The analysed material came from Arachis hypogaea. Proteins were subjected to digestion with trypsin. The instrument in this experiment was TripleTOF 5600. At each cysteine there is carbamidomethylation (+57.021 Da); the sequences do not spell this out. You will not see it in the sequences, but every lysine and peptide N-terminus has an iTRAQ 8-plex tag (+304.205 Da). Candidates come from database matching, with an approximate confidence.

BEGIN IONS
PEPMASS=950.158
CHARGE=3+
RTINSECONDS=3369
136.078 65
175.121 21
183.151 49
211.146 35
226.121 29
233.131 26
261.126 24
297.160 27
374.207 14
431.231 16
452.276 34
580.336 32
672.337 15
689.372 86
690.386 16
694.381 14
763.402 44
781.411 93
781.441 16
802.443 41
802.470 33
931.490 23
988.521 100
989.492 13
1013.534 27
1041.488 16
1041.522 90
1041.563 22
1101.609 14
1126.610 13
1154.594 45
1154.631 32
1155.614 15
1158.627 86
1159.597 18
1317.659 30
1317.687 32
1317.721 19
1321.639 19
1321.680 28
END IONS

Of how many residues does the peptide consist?
Residues: 23.

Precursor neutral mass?
M = (m/z − 1.00728) × 3 = 2847.452 Da.

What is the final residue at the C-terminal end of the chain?
Arginine, R.

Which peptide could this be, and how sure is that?
FQGGSPYIYPLYGLGELPQAFAR
ID confidence: 99%

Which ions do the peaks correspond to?
y(9) = 988.521; b(5) = 781.411; b(7) = 1041.522; y(6) = 689.372; y(11) = 1158.627; Imm-Y = 136.078; b(5)-H2O = 763.402; b(1) = 452.276; y(7) = 802.470; b(8) = 1154.631; b(2) = 580.336; b(9) = 1317.687; y(12) = 1321.680; a(7) = 1013.534; y(8) = 931.490; y(1) = 175.121; int PLYG = 431.231; y(6)-NH3 = 672.337; y(10) = 1101.609; int PYI = 374.207; b(4) = 694.381

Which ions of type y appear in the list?
y1, y6, y7, y8, y9, y10, y11 and y12.

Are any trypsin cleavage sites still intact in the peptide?
No missed sites.

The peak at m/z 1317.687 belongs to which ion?
Ion: b(9). m/z: 1317.687. Corresponds to the first 9 residues (FQGGSPYIY), charge 1+.

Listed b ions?
b1, b2, b4, b5, b7, b8 and b9.